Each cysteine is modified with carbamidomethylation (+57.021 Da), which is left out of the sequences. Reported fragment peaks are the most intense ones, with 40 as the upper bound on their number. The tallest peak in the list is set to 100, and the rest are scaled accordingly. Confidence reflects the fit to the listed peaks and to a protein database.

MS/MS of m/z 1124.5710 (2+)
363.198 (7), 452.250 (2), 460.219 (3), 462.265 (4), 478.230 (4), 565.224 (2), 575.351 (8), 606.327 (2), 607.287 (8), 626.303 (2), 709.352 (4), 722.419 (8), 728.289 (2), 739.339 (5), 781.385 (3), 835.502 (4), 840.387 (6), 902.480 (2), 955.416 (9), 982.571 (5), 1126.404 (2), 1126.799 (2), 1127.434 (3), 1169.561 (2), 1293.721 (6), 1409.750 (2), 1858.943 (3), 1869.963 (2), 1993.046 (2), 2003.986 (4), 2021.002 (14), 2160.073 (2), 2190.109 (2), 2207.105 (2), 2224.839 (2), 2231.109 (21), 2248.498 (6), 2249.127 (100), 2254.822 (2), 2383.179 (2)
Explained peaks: y_17 2021.002; b_8 955.416; y_5 575.351; b_5-H2O 607.287; y_6 722.419; y_3 363.198; y_11 1293.721; b_7 840.387; b_6 739.339; y_8 982.571; b_4 478.230; y_7 835.502; y_4 462.265; y_17-NH3 2003.986; b_4-H2O 460.219
Call: NIYSFNTDPDVFLFLVSTR
Confidence: 99%
Other candidates: n/a
Molecular formula: C105H154N24O31 | Precursor mass error: +2.8 ppm | Explained intensity: 35% | Cleavages seen: 11 of 18

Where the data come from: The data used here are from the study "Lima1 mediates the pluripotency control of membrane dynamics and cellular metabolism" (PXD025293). The sample analysed here came from Mus musculus. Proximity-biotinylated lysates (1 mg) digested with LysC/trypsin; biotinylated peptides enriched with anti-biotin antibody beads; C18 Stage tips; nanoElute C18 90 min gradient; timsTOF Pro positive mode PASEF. Peptides were generated by digestion with trypsin. Instrument for these spectra: timsTOF Pro. Charge deconvolution was applied to those fragments whose charge was readable.